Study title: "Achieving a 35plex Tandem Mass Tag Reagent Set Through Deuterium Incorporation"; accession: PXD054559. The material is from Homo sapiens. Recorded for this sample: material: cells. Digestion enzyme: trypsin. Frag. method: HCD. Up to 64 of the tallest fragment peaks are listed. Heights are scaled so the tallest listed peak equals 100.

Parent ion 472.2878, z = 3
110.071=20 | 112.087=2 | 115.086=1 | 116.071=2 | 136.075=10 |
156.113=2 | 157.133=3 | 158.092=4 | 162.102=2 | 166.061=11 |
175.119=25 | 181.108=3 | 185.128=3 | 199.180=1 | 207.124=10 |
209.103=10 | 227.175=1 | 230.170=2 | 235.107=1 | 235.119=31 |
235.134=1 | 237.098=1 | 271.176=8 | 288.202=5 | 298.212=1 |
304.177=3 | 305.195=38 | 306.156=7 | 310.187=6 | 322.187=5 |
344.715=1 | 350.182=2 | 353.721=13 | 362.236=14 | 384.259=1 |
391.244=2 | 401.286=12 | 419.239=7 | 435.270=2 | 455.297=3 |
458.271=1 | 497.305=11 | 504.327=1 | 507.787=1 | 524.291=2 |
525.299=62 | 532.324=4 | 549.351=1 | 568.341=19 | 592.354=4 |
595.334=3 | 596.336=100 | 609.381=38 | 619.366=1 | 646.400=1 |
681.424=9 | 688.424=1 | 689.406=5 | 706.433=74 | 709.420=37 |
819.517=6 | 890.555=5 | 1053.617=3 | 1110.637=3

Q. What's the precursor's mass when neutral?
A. Taking the proton mass 1.00728 off the m/z and then multiplying by 3 gives 1413.842 Da.

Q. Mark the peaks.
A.
175.12 y1 +R
288.20 y2 +L
401.29 y3 +I
609.38 y5 +HA
305.20 y5^2
706.43 y6 +P
353.72 y6^2
819.52 y7 +L
890.56 y8 +A
1053.62 y9 +Y
362.24 b1 +[TMTpro]-G
525.30 b2 +Y
596.34 b3 +A
709.42 b4 +L
507.79 b7^2 +PHA
158.09 y1-NH3
271.18 y2-NH3
384.26 y3-NH3
455.30 y4-NH3
592.35 y5-NH3
689.41 y6-NH3
497.31 a2
568.34 a3
681.42 a4
157.13 internal AL-CO
181.11 internal HA-CO
185.13 internal AL
199.18 internal IL-CO
207.12 internal PH-CO
209.10 internal HA
227.18 internal IL
235.11 internal YA
235.12 internal PH
298.21 internal AIL
306.16 internal PHA
322.19 internal HAI
419.24 internal ALPH
435.27 internal HAIL
532.32 internal PHAIL
110.07 Imm-H
112.09 Imm-R-NH3
136.08 Imm-Y

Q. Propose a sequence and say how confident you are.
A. [TMTpro]-GYALPHAILR (confidence 0.99)

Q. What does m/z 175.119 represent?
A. The peak at m/z 175.119 comes from y1, that is, the last residue (R), charge 1+.